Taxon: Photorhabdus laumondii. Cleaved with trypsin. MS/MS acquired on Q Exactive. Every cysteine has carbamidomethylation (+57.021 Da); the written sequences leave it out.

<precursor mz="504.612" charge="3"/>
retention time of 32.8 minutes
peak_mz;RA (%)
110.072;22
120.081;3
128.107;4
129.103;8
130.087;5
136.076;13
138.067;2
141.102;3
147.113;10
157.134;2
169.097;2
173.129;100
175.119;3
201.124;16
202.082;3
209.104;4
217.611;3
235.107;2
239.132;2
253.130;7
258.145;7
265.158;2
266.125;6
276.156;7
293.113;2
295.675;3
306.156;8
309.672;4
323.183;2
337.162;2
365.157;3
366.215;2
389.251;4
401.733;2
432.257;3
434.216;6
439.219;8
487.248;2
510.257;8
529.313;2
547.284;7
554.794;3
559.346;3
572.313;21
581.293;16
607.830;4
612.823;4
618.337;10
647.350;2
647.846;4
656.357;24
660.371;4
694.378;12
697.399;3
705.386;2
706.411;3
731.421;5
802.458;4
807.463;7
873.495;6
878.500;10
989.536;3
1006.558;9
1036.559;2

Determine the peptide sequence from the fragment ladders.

Neutral mass 1510.814 Da (precursor m/z 504.612, 3+).

The y ions, taken from the C-terminus, build up from water plus a proton (19.018):
y1 147.113: +128.095 = K
y2 276.156: +129.043 = E
y3 439.219: +163.063 = Y
y4 510.257: +71.038 = A
y5 581.293: +71.036 = A
y6 694.378: +113.085 = L/I
y7 807.463: +113.085 = L/I
y8 878.500: +71.037 = A
y9 1006.558: +128.058 = Q
Going from the last y ion to the whole peptide (MH+): 505.26 = a gap, left open

Partial sequence: [505.26 Da]QALLAAYEK. Each L may be isoleucine.

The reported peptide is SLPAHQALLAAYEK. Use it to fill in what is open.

The gap of 505.26 is SLPAH, calculated 505.265.
The whole peptide comes to 1510.814 Da, against 1510.814 measured.

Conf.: 99%
Peaks accounted for: H immonium = 110.072 | y1-18 = 129.103 | y1-17 = 130.087 | Y immonium = 136.076 | internal PA-28 = 141.102 | y1 = 147.113 | internal PA = 169.097 | a2 = 173.129 | b2 = 201.124 | internal AH = 209.104 | internal AY = 235.107 | y2-18 = 258.145 | internal HQ = 266.125 | y2 = 276.156 | internal YE = 293.113 | internal PAH = 306.156 | internal AHQ = 337.162 | internal PAHQ = 434.216 | y3 = 439.219 | y4 = 510.257 | y10^2 = 572.313 | y5 = 581.293 | y11^2 = 607.830 | internal PAHQAL = 618.337 | y12-18^2 = 647.350 | y12-17^2 = 647.846 | y12^2 = 656.357 | y6 = 694.378 | y7 = 807.463 | y8 = 878.500 | y9-17 = 989.536 | y9 = 1006.558